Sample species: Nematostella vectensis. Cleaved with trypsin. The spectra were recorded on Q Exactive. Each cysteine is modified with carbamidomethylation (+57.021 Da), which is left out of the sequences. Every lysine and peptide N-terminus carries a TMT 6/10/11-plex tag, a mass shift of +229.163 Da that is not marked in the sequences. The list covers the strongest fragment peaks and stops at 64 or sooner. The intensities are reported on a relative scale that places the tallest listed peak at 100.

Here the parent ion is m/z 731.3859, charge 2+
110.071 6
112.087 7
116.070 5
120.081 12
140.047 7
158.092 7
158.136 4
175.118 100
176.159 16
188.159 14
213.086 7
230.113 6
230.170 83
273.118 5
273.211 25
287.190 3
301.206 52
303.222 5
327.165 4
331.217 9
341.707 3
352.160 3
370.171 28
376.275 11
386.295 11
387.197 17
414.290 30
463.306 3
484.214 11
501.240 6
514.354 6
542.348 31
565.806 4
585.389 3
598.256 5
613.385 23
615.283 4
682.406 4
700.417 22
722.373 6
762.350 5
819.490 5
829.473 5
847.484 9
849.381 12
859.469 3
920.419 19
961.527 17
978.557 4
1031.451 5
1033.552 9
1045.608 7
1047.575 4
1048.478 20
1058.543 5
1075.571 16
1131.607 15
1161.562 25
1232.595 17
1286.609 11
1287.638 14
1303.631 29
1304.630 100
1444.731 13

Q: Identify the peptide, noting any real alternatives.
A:
1) ALQASFNNPDR [99%]

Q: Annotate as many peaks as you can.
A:
  112.087 immonium R-NH3
  120.081 immonium F
  158.092 y(1)-NH3
  175.118 y(1)
  213.086 internal PD
  230.170 cleaved tag
  273.118 y(2)-NH3
  273.211 a(1)
  301.206 b(1)
  370.171 y(3)-NH3
  386.295 a(2)
  387.197 y(3)
  414.290 b(2)
  484.214 y(4)-NH3
  501.240 y(4)
  514.354 a(3)
  542.348 b(3)
  585.389 a(4)
  598.256 y(5)-NH3
  613.385 b(4)
  615.283 y(5)
  682.406 b(5)-H2O
  700.417 b(5)
  722.373 precursor-H2O 2+
  762.350 y(6)
  819.490 a(6)
  829.473 b(6)-H2O
  847.484 b(6)
  849.381 y(7)
  920.419 y(8)
  961.527 b(7)
  1031.451 y(9)-NH3
  1047.575 a(8)
  1048.478 y(9)
  1058.543 b(8)-NH3
  1075.571 b(8)
  1161.562 y(10)
  1287.638 b(10)

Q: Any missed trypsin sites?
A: None present.

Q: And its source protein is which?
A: UV excision repair protein RAD23 (NEMVEDRAFT_v1g246958, A7SRL4), residues 182 to 192.